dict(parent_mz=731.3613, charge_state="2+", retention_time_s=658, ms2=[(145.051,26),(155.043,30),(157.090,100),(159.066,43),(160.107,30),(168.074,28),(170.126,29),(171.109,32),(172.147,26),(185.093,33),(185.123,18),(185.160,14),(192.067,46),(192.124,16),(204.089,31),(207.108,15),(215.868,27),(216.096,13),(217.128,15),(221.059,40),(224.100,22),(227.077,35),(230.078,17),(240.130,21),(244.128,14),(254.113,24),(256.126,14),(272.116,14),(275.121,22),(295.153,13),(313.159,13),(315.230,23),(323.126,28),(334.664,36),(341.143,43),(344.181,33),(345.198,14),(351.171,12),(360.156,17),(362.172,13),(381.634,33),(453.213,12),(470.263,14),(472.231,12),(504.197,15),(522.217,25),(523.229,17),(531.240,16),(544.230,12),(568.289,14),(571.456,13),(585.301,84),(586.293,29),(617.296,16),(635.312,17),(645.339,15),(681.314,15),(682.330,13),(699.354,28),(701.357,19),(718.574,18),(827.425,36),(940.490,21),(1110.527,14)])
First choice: SPSSYLQNPPSER
Conf.: fairly confident
Elemental formula: C62H96N18O23
Calculated mass: 1460.6896 Da
Bonds covered: 5 of 12
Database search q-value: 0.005
Precursor neutral mass: 1460.708 Da
Residues whose order the peaks leave open: S1-P2, S3-Y5, P9-R13
What each peak is: {"y5": 585.301, "y6": 699.354, "y8": 940.490, "b2": 185.093, "b5": 522.217, "b6": 635.312, "y6-17": 682.330, "b3-18": 254.113, "b4-18": 341.143, "b6-18": 617.296, "a3": 244.128}

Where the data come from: The study asks how a high-fat high-fructose (HFF) diet combined with Opisthorchis viverrini liver fluke infection affects kidney disease through gut microbiome and host proteome changes in hamsters. Hamsters were fed a normal or HFF diet, with or without O. viverrini infection, for three months. Host proteins in feces were profiled by label-free LC-MS/MS, with three injections per sample. The enzyme used for digestion was trypsin.